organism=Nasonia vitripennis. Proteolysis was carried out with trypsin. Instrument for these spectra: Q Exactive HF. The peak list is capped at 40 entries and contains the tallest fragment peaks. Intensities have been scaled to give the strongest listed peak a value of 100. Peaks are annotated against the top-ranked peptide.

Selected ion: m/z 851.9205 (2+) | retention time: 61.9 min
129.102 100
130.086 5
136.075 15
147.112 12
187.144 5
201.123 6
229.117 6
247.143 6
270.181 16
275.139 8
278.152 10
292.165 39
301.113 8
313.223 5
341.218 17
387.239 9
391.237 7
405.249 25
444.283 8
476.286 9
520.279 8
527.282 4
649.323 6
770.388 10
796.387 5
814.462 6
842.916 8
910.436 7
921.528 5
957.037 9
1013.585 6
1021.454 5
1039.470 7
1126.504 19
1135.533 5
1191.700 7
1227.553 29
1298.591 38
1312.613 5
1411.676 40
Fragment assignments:
y1-H2O: 129.102
y1-NH3: 130.086
Y immonium: 136.075
y1: 147.112
b2-NH3: 275.139
y2: 278.152
b2: 292.165
KLA internal: 313.223
b3-H2O: 387.239
y3: 391.237
b3: 405.249
b4: 476.286
y4: 520.279
y5: 649.323
y13 2+: 770.388
y6: 796.387
precursor-H2O 2+: 842.916
y7: 910.436
y8-H2O: 1021.454
y8: 1039.470
y9: 1126.504
y10: 1227.553
y11: 1298.591
b11: 1312.613
y12: 1411.676
Interpretation: YKLATSENFEELMK 99%
Mods: none
Precursor error: -1.1 ppm
Matched intensity: 79%
From protein: Fatty acid-binding protein, muscle (100120312, A0A7M7G8K8)
Residues: 9-22
Precursor neutral mass: 1701.826 Da